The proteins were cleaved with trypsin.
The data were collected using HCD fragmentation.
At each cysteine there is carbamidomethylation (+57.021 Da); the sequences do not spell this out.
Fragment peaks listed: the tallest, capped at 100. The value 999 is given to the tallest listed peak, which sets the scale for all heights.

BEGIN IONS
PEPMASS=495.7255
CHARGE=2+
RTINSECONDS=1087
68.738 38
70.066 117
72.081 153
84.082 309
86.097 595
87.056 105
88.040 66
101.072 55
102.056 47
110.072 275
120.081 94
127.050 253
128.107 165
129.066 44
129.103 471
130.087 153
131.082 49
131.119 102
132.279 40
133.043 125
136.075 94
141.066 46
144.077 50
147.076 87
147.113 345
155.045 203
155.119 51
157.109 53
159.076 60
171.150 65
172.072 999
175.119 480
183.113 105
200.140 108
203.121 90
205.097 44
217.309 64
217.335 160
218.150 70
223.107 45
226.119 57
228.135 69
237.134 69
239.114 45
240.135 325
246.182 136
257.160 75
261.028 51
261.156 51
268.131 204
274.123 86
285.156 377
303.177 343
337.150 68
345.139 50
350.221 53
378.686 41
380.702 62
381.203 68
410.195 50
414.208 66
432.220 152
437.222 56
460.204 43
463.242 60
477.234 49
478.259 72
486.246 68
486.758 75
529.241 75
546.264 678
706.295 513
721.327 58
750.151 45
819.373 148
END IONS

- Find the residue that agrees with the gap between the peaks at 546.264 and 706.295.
  They sit 160.031 apart, and that matches cysteine (C) with carbamidomethylation (residue mass 160.031).

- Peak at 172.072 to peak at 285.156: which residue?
  Gap 113.084: leucine or isoleucine (L/I), residue mass 113.084.

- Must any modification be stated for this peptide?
  Modifications to report: none.

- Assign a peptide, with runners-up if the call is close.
  #1 GNLCNEQR: 99%

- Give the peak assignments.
  175.119 -> y1; 303.177 -> y2; 432.220 -> y3; 546.264 -> y4; 706.295 -> y5; 819.373 -> y6; 410.195 -> y6++; 172.072 -> b2; 285.156 -> b3; 157.109 -> y1-H2O; 414.208 -> y3-H2O; 529.241 -> y4-NH3; 345.139 -> y5-NH3++; 155.045 -> b2-NH3; 268.131 -> b3-NH3; 144.077 -> a2; 257.160 -> a3; 200.140 -> int. NL-CO; 228.135 -> int. NL; 274.123 -> int. LC; 86.097 -> immonium L/I; 87.056 -> immonium N; 101.072 -> immonium Q; 102.056 -> immonium E; 133.043 -> immonium C(cam)

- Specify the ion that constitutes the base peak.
  m/z 172.072 represents b2, namely the first 2 residues (GN), charge 1+.

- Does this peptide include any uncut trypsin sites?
  None present.

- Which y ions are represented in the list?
  y1, y2, y3, y4, y5 and y6.